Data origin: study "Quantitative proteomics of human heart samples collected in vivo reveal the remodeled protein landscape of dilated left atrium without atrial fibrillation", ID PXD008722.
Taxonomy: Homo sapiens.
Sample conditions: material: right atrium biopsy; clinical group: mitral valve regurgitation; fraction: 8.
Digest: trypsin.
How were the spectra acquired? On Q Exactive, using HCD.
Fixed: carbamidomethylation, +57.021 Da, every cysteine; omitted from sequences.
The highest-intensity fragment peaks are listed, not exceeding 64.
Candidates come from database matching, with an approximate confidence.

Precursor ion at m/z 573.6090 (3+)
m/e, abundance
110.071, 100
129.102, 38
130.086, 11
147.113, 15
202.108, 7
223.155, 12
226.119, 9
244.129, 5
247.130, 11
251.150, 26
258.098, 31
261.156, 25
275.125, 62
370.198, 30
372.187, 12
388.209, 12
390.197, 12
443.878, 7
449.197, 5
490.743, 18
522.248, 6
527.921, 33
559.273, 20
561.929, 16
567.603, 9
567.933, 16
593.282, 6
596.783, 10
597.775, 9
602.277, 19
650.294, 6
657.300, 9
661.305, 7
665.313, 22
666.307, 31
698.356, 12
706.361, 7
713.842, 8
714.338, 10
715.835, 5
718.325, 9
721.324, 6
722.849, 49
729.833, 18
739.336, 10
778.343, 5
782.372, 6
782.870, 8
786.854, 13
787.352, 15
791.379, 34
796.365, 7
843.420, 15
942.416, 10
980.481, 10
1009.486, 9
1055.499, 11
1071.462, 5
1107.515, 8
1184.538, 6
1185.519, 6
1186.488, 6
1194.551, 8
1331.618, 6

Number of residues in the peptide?
The peptide has 14 residues.

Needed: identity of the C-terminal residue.
Residue: lysine (K).

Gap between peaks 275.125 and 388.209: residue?
The residue mass of leucine or isoleucine (L/I) is 113.084, which matches the gap of 113.084.

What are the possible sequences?
HHLHSPRDHPDENK (very strong)

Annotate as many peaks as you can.
| m/z | ion |
|---|---|
| 110.071 | imm H |
| 129.102 | y1-H2O |
| 130.086 | y1-NH3 |
| 147.113 | y1 |
| 223.155 | internal HL-CO |
| 244.129 | y2-NH3 |
| 247.130 | a2 |
| 251.150 | internal HL |
| 261.156 | y2 |
| 275.125 | b2 |
| 370.198 | b3-H2O |
| 372.187 | y3-H2O |
| 388.209 | b3 |
| 390.197 | y3 |
| 490.743 | b8++ |
| 527.921 | y13+++ |
| 559.273 | b9++ |
| 567.603 | parent-H2O+++ |
| 567.933 | parent-NH3+++ |
| 597.775 | y10++ |
| 602.277 | y5 |
| 657.300 | y11-H2O++ |
| 665.313 | b11++ |
| 666.307 | y11++ |
| 713.842 | y12-H2O++ |
| 714.338 | y12-NH3++ |
| 718.325 | internal PRDHPD |
| 721.324 | y6-H2O |
| 722.849 | y12++ |
| 729.833 | b12++ |
| 739.336 | y6 |
| 778.343 | b13-NH3++ |
| 782.372 | y13-H2O++ |
| 782.870 | y13-NH3++ |
| 786.854 | b13++ |
| 787.352 | b13++ 13C |
| 791.379 | y13++ |
| 980.481 | b8 |
| 1107.515 | y9 |
| 1194.551 | y10 |
| 1331.618 | y11 |